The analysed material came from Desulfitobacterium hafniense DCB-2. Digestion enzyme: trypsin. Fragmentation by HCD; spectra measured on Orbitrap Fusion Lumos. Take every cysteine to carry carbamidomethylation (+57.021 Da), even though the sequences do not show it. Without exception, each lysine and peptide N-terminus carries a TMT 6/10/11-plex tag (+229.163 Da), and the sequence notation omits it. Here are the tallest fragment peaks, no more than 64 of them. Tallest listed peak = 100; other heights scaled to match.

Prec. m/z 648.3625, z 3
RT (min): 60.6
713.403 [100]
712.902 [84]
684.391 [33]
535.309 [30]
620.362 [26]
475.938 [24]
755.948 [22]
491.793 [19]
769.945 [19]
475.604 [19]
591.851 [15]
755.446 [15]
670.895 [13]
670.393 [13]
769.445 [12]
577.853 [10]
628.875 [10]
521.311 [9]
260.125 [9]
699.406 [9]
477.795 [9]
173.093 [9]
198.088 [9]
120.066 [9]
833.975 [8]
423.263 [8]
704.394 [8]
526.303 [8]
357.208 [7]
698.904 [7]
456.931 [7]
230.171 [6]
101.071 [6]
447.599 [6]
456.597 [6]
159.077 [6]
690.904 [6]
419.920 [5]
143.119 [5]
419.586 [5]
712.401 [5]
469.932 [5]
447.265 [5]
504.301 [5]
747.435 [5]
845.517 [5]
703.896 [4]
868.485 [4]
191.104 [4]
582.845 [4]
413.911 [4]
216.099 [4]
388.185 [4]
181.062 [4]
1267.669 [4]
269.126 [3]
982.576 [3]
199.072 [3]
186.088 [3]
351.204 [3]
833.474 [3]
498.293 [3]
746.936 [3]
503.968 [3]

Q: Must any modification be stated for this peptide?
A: Nope.

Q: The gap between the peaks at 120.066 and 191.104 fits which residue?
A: Taking the difference yields 71.038, in agreement with alanine (A), residue mass 71.037.

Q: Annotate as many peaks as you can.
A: 120.066 [y1 +T] | 191.104 [y2 +A] | 845.517 [b3 +EKE] | 423.263 [b3++] | 982.576 [b4 +H] | 491.793 [b4++] | 535.309 [b5++ +S] | 591.851 [b6++ +L] | 620.362 [b7++ +G] | 684.391 [b8++ +Q] | 712.902 [b9++ +G] | 769.445 [b10++ +I] | 833.474 [b11++ +Q] | 173.093 [y2-H2O] | 260.125 [y3-H2O] | 388.185 [y4-H2O] | 526.303 [b5-H2O++] | 582.845 [b6-H2O++] | 703.896 [b9-H2O++] | 704.394 [b9-NH3++] | 868.485 [b12-NH3++] | 159.077 [internal SA] | 186.088 [internal GQ] | 198.088 [internal QS-H2O] | 216.099 [internal QS] | 101.071 [immonium Q] | 230.171 [intact tag] | 713.403 [b9++ M+1] | 769.945 [b10++ M+1]

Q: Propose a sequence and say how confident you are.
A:
#1 EKEHSLGQGIQSAT	99%

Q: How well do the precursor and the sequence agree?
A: Calc. m/z 648.3581, error +6.7 ppm.

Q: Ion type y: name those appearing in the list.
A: y1 and y2.